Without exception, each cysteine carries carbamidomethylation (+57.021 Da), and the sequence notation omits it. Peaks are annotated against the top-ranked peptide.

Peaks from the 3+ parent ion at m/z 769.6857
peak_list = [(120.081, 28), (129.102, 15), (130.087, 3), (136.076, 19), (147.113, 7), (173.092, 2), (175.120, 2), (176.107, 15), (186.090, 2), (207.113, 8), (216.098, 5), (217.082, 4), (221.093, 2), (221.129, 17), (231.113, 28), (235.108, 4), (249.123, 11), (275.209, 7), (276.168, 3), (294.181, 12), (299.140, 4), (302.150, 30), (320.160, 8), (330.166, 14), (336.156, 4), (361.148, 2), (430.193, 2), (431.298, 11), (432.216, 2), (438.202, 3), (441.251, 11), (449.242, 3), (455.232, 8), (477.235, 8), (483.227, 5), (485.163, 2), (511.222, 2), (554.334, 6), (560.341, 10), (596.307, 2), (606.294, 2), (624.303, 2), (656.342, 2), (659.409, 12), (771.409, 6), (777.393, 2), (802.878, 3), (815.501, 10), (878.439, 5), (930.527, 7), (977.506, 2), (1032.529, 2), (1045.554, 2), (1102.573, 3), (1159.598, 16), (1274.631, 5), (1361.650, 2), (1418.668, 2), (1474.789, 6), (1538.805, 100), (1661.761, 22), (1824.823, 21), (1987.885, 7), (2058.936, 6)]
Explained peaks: 120.081 -> imm F, 129.102 -> y1-H2O, 130.087 -> y1-NH3, 136.076 -> imm Y, 147.113 -> y1, 173.092 -> int TA, 207.113 -> int AY-CO, 221.093 -> int YG, 221.129 -> a2, 231.113 -> b2-H2O, 235.108 -> int AY, 249.123 -> b2, 275.209 -> y2, 302.150 -> b3-H2O, 320.160 -> b3, 336.156 -> int TAY, 431.298 -> y4, 455.232 -> a4, 483.227 -> b4, 560.341 -> y5, 659.409 -> y6, 802.878 -> y17++, 815.501 -> y8, 930.527 -> y9, 1045.554 -> y10, 1102.573 -> y11, 1159.598 -> y12, 1274.631 -> y13, 1361.650 -> y14, 1418.668 -> y15, 1661.761 -> y18, 1824.823 -> y19, 1987.885 -> y20, 2058.936 -> y21
Assignment: FTAYYGGT(fo)GSDGGDDGVVEGVKK - 85%; other - 15%
Formula: C100H147N25O38 | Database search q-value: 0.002 | Protein: Uncharacterized protein (LOC100827723, I1IQE0) | Position in protein: 101-123 | Taxon: Brachypodium distachyon | Precursor neutral mass: 2306.035 Da | Order not fixed by the main ion series: F1-T2, G7-T8, G16-V17, G20-V21

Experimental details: The sample material stems from Brachypodium distachyon. Sample conditions: material: leaf; health: healthy; extract: co-immunoprecipitation eluate, in-gel trypsin digest. The digest was prepared with trypsin. The experiment used Q Exactive HF as its mass spectrometer. Fragments with a clear isotope pattern were recalculated as singly charged ions.